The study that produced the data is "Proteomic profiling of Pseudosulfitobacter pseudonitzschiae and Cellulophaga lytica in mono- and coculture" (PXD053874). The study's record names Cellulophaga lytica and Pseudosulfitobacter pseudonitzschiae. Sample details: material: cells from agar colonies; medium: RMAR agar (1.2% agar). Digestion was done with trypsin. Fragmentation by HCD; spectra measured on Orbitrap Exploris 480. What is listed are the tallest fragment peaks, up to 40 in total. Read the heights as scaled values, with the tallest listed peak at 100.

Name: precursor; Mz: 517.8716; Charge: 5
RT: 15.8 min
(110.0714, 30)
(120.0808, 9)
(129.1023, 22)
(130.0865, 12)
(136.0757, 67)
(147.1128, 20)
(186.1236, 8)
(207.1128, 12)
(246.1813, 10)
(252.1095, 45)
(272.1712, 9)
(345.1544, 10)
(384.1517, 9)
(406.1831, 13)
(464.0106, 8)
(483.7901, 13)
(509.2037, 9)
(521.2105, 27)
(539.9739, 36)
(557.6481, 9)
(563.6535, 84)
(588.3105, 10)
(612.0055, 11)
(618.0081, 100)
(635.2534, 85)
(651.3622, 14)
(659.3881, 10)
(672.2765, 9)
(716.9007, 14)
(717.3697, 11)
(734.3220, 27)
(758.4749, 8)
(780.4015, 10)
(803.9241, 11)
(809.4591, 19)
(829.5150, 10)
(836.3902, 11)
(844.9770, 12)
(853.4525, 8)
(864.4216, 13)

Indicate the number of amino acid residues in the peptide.
24 residues.

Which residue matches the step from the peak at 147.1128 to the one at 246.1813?
Peak-to-peak difference 99.0685; matches valine (V), residue mass 99.0684.

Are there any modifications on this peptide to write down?
No modifications to list.

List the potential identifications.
{"HNPGDNVYAGKDHTLHAKVDGIVK": "99%"}

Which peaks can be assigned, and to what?
m/z 110.0714: imm(H)
m/z 129.1023: y1-H2O
m/z 130.0865: y1-NH3
m/z 136.0757: imm(Y)
m/z 147.1128: y1
m/z 186.1236: int. GK
m/z 246.1813: y2
m/z 252.1095: b2
m/z 384.1517: int. NPGD
m/z 406.1831: b4
m/z 483.7901: y9^2+
m/z 521.2105: b5
m/z 539.9739: y15^3+
m/z 563.6535: y16^3+
m/z 618.0081: y17^3+
m/z 635.2534: b6
m/z 659.3881: y12^2+
m/z 716.9007: y13^2+
m/z 734.3220: b7
m/z 758.4749: y7
m/z 809.4591: y15^2+
m/z 829.5150: y8
m/z 844.9770: y16^2+

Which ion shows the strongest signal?
mz=618.0081; ion=y17^3+; description=the last 17 residues (YAGKDHTLHAKVDGIVK), charge 3+

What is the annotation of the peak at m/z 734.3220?
The identity of the m/z 734.3220 peak is b7: the first 7 residues (HNPGDNV), charge 1+.

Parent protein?
Large ribosomal subunit protein bL27 (rpmA, F0RE86, Cellulophaga lytica), residues 45 to 68.